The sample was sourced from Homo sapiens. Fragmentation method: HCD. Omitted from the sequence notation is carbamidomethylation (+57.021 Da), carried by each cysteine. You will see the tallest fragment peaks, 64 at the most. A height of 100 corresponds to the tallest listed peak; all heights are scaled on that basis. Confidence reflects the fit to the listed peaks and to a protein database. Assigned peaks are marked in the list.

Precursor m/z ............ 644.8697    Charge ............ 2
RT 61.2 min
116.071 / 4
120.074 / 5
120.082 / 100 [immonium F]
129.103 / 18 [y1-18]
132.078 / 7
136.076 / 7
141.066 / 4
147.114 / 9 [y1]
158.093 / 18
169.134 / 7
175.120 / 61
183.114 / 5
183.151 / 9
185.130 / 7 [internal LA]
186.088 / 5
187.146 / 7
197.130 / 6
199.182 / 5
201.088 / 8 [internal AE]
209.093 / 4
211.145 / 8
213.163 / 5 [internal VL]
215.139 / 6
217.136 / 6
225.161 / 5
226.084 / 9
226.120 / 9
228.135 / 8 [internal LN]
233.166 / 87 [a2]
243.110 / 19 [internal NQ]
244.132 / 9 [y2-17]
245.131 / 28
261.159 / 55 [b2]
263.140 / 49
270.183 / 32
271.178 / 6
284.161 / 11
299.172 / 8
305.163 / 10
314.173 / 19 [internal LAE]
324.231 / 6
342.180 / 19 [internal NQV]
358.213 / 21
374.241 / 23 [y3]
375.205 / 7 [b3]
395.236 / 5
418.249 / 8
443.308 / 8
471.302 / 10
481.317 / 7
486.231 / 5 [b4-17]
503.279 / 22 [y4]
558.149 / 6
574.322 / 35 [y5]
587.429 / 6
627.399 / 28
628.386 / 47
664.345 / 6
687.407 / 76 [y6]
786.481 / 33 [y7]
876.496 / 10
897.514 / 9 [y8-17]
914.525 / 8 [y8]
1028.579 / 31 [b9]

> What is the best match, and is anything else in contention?
FLNQVLAEINK
Est. probability: 0.99

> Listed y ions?
y1, y3, y4, y5, y6, y7 and y8.

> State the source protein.
Exocyst complex component 4 (EXOC4, Q96A65), residues 536 to 546.